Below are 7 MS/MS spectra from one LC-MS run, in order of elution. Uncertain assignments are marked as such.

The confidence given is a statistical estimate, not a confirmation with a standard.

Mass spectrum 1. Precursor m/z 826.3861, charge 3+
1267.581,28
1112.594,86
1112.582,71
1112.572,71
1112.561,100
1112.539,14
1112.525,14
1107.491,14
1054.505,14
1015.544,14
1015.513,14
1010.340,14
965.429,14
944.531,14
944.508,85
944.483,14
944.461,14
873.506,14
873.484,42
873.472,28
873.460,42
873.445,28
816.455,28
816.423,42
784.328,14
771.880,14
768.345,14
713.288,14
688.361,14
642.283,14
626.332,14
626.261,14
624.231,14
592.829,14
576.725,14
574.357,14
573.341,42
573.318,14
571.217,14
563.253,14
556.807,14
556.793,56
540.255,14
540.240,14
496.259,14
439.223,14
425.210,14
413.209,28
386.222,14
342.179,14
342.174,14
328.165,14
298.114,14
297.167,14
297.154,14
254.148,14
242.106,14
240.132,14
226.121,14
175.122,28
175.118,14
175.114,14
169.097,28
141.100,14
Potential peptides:
- AAAGAAAAS[Phospho]GGSDGGAAAPAAGGADAVLDR 0.65
- AAAGAAAASGGS[Phospho]DGGAAAPAAGGADAVLDR 0.25
Same sequence; the site is what is uncertain.
Source protein: Uncharacterized protein (CHLRE_13g587800v5, A0A2K3D0V6)
Neutral mass: 2476.136 Da
Assigned peaks for the leading candidate:
1267.581,28 b_18-H3PO4
1112.594,86 n/a
1112.582,71 n/a
1112.572,71 y_12
1112.561,100 n/a
1112.539,14 n/a
1112.525,14 n/a
1107.491,14 n/a
1054.505,14 n/a
1015.544,14 n/a
1015.513,14 y_11
1010.340,14 n/a
965.429,14 n/a
944.531,14 n/a
944.508,85 n/a
944.483,14 y_10
944.461,14 n/a
873.506,14 n/a
873.484,42 n/a
873.472,28 n/a
873.460,42 n/a
873.445,28 y_9
816.455,28 n/a
816.423,42 y_8
784.328,14 n/a
771.880,14 n/a
768.345,14 n/a
713.288,14 n/a
688.361,14 y_6
642.283,14 n/a
626.332,14 n/a
626.261,14 n/a
624.231,14 n/a
592.829,14 n/a
576.725,14 n/a
574.357,14 n/a
573.341,42 y_5
573.318,14 n/a
571.217,14 n/a
563.253,14 n/a
556.807,14 n/a
556.793,56 y_12²⁺
540.255,14 n/a
540.240,14 n/a
496.259,14 n/a
439.223,14 n/a
425.210,14 n/a
413.209,28 b_6
386.222,14 n/a
342.179,14 b_5
342.174,14 n/a
328.165,14 n/a
298.114,14 n/a
297.167,14 n/a
297.154,14 internal PAAG
254.148,14 n/a
242.106,14 n/a
240.132,14 n/a
226.121,14 n/a
175.122,28 n/a
175.118,14 y_1
175.114,14 n/a
169.097,28 n/a
141.100,14 n/a

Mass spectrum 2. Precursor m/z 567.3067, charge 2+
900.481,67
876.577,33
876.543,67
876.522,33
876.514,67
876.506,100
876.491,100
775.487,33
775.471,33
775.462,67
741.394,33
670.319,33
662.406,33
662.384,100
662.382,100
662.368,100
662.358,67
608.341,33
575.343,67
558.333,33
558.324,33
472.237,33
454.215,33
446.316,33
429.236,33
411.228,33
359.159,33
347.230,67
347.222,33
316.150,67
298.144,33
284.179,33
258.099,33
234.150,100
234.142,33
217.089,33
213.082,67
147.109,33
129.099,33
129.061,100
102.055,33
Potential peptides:
- AGETLSEVLSK 0.99
Elemental formula: C48H84N12O19
Monoisotopic mass: 1132.5976 Da
Bond coverage: 6 of 10
Source protein: LysM domain-containing protein (CHLRE_09g393765v5, A8J094)
Neutral mass: 1132.599 Da
Assigned peaks:
900.481,67 b_9
876.577,33 n/a
876.543,67 n/a
876.522,33 n/a
876.514,67 n/a
876.506,100 y_8
876.491,100 n/a
775.487,33 n/a
775.471,33 n/a
775.462,67 y_7
741.394,33 n/a
670.319,33 n/a
662.406,33 n/a
662.384,100 n/a
662.382,100 n/a
662.368,100 y_6
662.358,67 n/a
608.341,33 n/a
575.343,67 y_5
558.333,33 n/a
558.324,33 y_5-NH3
472.237,33 b_5
454.215,33 n/a
446.316,33 n/a
429.236,33 internal LSEV
411.228,33 n/a
359.159,33 b_4
347.230,67 y_3
347.222,33 n/a
316.150,67 internal SEV
298.144,33 n/a
284.179,33 n/a
258.099,33 n/a
234.150,100 n/a
234.142,33 y_2
217.089,33 n/a
213.082,67 n/a
147.109,33 n/a
129.099,33 n/a
129.061,100 n/a
102.055,33 Imm-E

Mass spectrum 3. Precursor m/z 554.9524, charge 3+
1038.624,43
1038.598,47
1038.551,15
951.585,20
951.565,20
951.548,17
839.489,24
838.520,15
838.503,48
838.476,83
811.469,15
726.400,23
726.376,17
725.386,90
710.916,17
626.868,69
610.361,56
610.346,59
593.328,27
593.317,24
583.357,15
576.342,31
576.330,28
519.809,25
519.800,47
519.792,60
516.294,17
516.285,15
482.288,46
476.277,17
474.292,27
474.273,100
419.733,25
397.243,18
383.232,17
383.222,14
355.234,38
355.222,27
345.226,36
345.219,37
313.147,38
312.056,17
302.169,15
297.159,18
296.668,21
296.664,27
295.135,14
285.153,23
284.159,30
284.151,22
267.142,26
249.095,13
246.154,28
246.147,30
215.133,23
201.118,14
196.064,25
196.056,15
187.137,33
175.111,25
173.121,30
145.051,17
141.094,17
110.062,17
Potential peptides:
- GSS[Phospho]VTLSIIDQHVAR 0.60
- GS[Phospho]SVTLSIIDQHVAR 0.35
Same sequence; the site is what is uncertain.
Source protein: Flagellar associated protein (CHLRE_11g467531v5, A0A2K3D764)
Neutral mass: 1661.835 Da
Assigned peaks for the leading candidate:
1038.624,43 n/a
1038.598,47 n/a
1038.551,15 n/a
951.585,20 n/a
951.565,20 n/a
951.548,17 y_8
839.489,24 n/a
838.520,15 n/a
838.503,48 n/a
838.476,83 n/a
811.469,15 n/a
726.400,23 n/a
726.376,17 n/a
725.386,90 y_6
710.916,17 y_13-H3PO4²⁺
626.868,69 y_11²⁺
610.361,56 n/a
610.346,59 y_5
593.328,27 n/a
593.317,24 y_5-NH3
583.357,15 n/a
576.342,31 n/a
576.330,28 y_10²⁺
519.809,25 n/a
519.800,47 n/a
519.792,60 y_9²⁺
516.294,17 n/a
516.285,15 n/a
482.288,46 y_4
476.277,17 y_8²⁺
474.292,27 n/a
474.273,100 n/a
419.733,25 y_7²⁺
397.243,18 n/a
383.232,17 n/a
383.222,14 n/a
355.234,38 n/a
355.222,27 n/a
345.226,36 y_3
345.219,37 n/a
313.147,38 b_4-H3PO4
312.056,17 b_3
302.169,15 n/a
297.159,18 y_5-NH3²⁺
296.668,21 n/a
296.664,27 n/a
295.135,14 n/a
285.153,23 n/a
284.159,30 n/a
284.151,22 n/a
267.142,26 n/a
249.095,13 n/a
246.154,28 y_2
246.147,30 n/a
215.133,23 n/a
201.118,14 n/a
196.064,25 n/a
196.056,15 n/a
187.137,33 n/a
175.111,25 n/a
173.121,30 n/a
145.051,17 n/a
141.094,17 n/a
110.062,17 n/a

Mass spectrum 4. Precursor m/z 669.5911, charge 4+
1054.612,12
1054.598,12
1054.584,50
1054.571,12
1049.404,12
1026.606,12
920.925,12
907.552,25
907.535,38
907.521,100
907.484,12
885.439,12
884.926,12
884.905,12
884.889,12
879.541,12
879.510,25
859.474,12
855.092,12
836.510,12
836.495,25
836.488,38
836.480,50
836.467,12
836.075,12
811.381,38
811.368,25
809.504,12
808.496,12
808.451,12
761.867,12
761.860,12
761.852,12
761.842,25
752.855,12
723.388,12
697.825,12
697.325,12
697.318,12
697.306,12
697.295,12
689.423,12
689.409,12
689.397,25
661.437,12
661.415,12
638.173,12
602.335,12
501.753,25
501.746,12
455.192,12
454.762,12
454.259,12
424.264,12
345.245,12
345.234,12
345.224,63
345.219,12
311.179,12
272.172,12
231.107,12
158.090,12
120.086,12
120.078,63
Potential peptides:
- IGPRPPAFAFVEFEDERDAADAVR 0.90
Elemental formula: C120H179N33O37
Monoisotopic mass: 2674.3140 Da
Bond coverage: 10 of 23
Source protein: RRM domain-containing protein (CHLRE_01g026450v5, A8HQ72)
Neutral mass: 2674.335 Da
Assigned peaks:
1054.612,12 n/a
1054.598,12 n/a
1054.584,50 b_10
1054.571,12 n/a
1049.404,12 n/a
1026.606,12 n/a
920.925,12 n/a
907.552,25 n/a
907.535,38 n/a
907.521,100 b_9
907.484,12 n/a
885.439,12 n/a
884.926,12 n/a
884.905,12 y_15²⁺
884.889,12 n/a
879.541,12 n/a
879.510,25 n/a
859.474,12 n/a
855.092,12 n/a
836.510,12 n/a
836.495,25 n/a
836.488,38 n/a
836.480,50 b_8
836.467,12 n/a
836.075,12 n/a
811.381,38 y_14²⁺
811.368,25 n/a
809.504,12 n/a
808.496,12 n/a
808.451,12 n/a
761.867,12 n/a
761.860,12 n/a
761.852,12 n/a
761.842,25 y_13²⁺
752.855,12 n/a
723.388,12 n/a
697.825,12 y_12²⁺ M+1
697.325,12 n/a
697.318,12 y_12²⁺
697.306,12 n/a
697.295,12 n/a
689.423,12 n/a
689.409,12 b_7
689.397,25 n/a
661.437,12 n/a
661.415,12 a_7
638.173,12 n/a
602.335,12 y_6
501.753,25 y_9²⁺
501.746,12 n/a
455.192,12 n/a
454.762,12 b_9²⁺ M+1
454.259,12 b_9²⁺
424.264,12 b_4
345.245,12 n/a
345.234,12 n/a
345.224,63 y_3
345.219,12 n/a
311.179,12 n/a
272.172,12 n/a
231.107,12 n/a
158.090,12 y_1-NH3
120.086,12 n/a
120.078,63 Imm-F

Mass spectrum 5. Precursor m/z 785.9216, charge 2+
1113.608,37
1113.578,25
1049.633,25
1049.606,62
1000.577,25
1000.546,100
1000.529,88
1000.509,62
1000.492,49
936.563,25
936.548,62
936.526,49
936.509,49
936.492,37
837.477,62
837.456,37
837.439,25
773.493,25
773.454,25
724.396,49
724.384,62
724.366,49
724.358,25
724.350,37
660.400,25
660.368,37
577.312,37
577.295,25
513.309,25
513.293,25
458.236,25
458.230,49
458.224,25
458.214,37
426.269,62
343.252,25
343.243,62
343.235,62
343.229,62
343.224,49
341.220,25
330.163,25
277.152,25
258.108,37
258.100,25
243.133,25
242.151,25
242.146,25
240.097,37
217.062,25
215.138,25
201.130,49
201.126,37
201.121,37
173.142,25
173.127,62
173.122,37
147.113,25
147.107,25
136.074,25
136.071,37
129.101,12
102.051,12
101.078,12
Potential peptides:
- SLEQIYLFSM[Oxidation]PVK 0.99
Elemental formula: C73H115N15O21S
Monoisotopic mass: 1569.8113 Da
Bond coverage: 9 of 12
Source protein: Small ribosomal subunit protein uS5 (CHLRE_01g039250v5, A0A2K3E794)
Neutral mass: 1569.829 Da
Assigned peaks:
1113.608,37 y_9
1113.578,25 n/a
1049.633,25 n/a
1049.606,62 y_9-CH4SO
1000.577,25 n/a
1000.546,100 n/a
1000.529,88 n/a
1000.509,62 y_8
1000.492,49 n/a
936.563,25 n/a
936.548,62 n/a
936.526,49 n/a
936.509,49 n/a
936.492,37 n/a
837.477,62 n/a
837.456,37 y_7
837.439,25 n/a
773.493,25 n/a
773.454,25 y_7-CH4SO
724.396,49 n/a
724.384,62 n/a
724.366,49 y_6
724.358,25 n/a
724.350,37 n/a
660.400,25 n/a
660.368,37 y_6-CH4SO
577.312,37 n/a
577.295,25 y_5
513.309,25 n/a
513.293,25 n/a
458.236,25 n/a
458.230,49 n/a
458.224,25 b_4
458.214,37 n/a
426.269,62 y_4-CH4SO
343.252,25 n/a
343.243,62 n/a
343.235,62 y_3
343.229,62 n/a
343.224,49 n/a
341.220,25 n/a
330.163,25 b_3
277.152,25 n/a
258.108,37 n/a
258.100,25 n/a
243.133,25 n/a
242.151,25 n/a
242.146,25 n/a
240.097,37 n/a
217.062,25 n/a
215.138,25 n/a
201.130,49 n/a
201.126,37 b_2
201.121,37 n/a
173.142,25 n/a
173.127,62 a_2
173.122,37 n/a
147.113,25 y_1
147.107,25 n/a
136.074,25 Imm-Y
136.071,37 n/a
129.101,12 y_1-H2O
102.051,12 n/a
101.078,12 n/a

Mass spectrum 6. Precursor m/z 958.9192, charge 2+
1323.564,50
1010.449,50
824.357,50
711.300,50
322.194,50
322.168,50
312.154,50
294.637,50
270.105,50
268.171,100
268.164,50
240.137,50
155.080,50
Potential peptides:
- GPLLDT[Phospho]DDGELMEEFR 0.90
Elemental formula: C78H122N19O33PS
Monoisotopic mass: 1915.7911 Da
Bond coverage: 4 of 15
Source protein: Protein kinase domain-containing protein (CHLRE_08g364862v5, A0A2K3DGS8)
Neutral mass: 1915.824 Da
Assigned peaks:
1323.564,50 y_11-H3PO4
1010.449,50 y_8
824.357,50 n/a
711.300,50 y_5
322.194,50 n/a
322.168,50 n/a
312.154,50 n/a
294.637,50 n/a
270.105,50 n/a
268.171,100 n/a
268.164,50 b_3
240.137,50 n/a
155.080,50 b_2

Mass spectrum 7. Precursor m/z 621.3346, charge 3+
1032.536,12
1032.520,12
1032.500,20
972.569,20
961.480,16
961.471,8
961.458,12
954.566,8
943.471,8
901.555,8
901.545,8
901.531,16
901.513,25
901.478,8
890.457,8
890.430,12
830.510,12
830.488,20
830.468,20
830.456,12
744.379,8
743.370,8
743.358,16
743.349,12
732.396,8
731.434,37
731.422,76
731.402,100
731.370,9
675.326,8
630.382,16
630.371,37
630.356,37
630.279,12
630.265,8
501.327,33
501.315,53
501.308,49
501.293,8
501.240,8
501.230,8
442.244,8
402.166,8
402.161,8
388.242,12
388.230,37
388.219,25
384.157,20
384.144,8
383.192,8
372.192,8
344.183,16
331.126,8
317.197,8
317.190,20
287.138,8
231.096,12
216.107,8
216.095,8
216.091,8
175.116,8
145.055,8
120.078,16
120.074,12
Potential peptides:
- SGAADVELFAAVTELAAAR 0.99
Elemental formula: C81H132N22O28
Monoisotopic mass: 1860.9581 Da
Bond coverage: 15 of 18
Source protein: Uncharacterized protein (CHLRE_09g415550v5, A8J4Z4)
Neutral mass: 1860.982 Da
Assigned peaks:
1032.536,12 n/a
1032.520,12 n/a
1032.500,20 b_11
972.569,20 n/a
961.480,16 n/a
961.471,8 n/a
961.458,12 b_10
954.566,8 n/a
943.471,8 n/a
901.555,8 n/a
901.545,8 n/a
901.531,16 n/a
901.513,25 y_9
901.478,8 n/a
890.457,8 n/a
890.430,12 b_9
830.510,12 n/a
830.488,20 n/a
830.468,20 y_8
830.456,12 n/a
744.379,8 n/a
743.370,8 n/a
743.358,16 b_8
743.349,12 n/a
732.396,8 n/a
731.434,37 n/a
731.422,76 n/a
731.402,100 y_7
731.370,9 n/a
675.326,8 n/a
630.382,16 n/a
630.371,37 n/a
630.356,37 y_6
630.279,12 b_7
630.265,8 n/a
501.327,33 n/a
501.315,53 y_5
501.308,49 n/a
501.293,8 n/a
501.240,8 n/a
501.230,8 b_6
442.244,8 n/a
402.166,8 n/a
402.161,8 b_5
388.242,12 n/a
388.230,37 y_4
388.219,25 n/a
384.157,20 b_5-H2O
384.144,8 n/a
383.192,8 n/a
372.192,8 n/a
344.183,16 internal TEL
331.126,8 n/a
317.197,8 n/a
317.190,20 y_3
287.138,8 b_4
231.096,12 n/a
216.107,8 n/a
216.095,8 b_3
216.091,8 n/a
175.116,8 y_1
145.055,8 n/a
120.078,16 n/a
120.074,12 n/a

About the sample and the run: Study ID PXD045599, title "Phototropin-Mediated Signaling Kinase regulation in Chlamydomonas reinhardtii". The specimen is from Chlamydomonas reinhardtii. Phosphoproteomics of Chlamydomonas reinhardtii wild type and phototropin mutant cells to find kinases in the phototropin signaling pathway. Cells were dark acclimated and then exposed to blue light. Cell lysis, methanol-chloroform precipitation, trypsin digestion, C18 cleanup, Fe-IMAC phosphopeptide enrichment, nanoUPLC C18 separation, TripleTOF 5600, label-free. Proteins were cut into peptides with trypsin. Acquisition was done on TripleTOF 5600.